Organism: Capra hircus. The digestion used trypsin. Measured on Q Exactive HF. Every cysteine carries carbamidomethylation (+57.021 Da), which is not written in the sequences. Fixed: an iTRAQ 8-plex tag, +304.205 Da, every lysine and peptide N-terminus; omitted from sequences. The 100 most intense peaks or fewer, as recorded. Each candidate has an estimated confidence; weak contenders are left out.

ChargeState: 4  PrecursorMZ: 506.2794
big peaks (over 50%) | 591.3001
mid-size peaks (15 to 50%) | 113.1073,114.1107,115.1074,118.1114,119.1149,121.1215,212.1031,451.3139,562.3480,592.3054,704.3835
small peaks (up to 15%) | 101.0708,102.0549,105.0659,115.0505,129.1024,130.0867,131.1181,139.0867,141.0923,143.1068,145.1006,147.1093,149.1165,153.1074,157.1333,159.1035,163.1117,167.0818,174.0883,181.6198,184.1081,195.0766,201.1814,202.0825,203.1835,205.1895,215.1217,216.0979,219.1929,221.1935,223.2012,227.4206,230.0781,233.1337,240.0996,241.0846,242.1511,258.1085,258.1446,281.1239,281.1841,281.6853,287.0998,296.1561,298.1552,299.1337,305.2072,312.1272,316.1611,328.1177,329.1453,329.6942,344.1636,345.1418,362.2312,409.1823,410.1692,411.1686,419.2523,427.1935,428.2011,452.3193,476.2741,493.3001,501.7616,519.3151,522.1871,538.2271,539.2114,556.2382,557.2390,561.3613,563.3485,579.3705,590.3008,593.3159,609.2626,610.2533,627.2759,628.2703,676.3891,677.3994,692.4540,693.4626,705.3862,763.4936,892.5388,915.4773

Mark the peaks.
101.0708 immonium Q, 102.0549 immonium E, 113.1073 reporter ion, 114.1107 reporter ion, 115.0505 int(GG), 115.1074 reporter ion, 118.1114 reporter ion, 119.1149 reporter ion, 121.1215 reporter ion, 184.1081 int(PN-CO), 202.0825 int(NS), 212.1031 int(PN), 216.0979 int(SQ), 258.1085 int(QE), 281.1239 int(PNS-H2O), 299.1337 int(PNS), 329.1453 int(QEA), 362.2312 b1, 419.2523 b2, 427.1935 int(PNSQ), 428.2011 int(PNSQ) isotope, 451.3139 y1, 452.3193 y1 isotope, 476.2741 b3, 561.3613 y2-H2O, 562.3480 y2-NH3, 563.3485 y2-NH3 isotope, 579.3705 y2, 591.3001 b4, 592.3054 b4 isotope, 676.3891 a5, 692.4540 y3, 693.4626 y3 isotope, 704.3835 b5, 705.3862 b5 isotope, 763.4936 y4, 892.5388 y5, 915.4773 b7

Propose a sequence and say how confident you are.
GGGDLPNSQEALQK - 99%

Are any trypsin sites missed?
No missed sites.

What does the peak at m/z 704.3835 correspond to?
The ion b5 gives the peak at m/z 704.3835; it corresponds to the first 5 residues (GGGDL), charge 1+.

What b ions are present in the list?
b1, b2, b3, b4, b5 and b7.

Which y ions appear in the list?
y1, y2, y3, y4 and y5.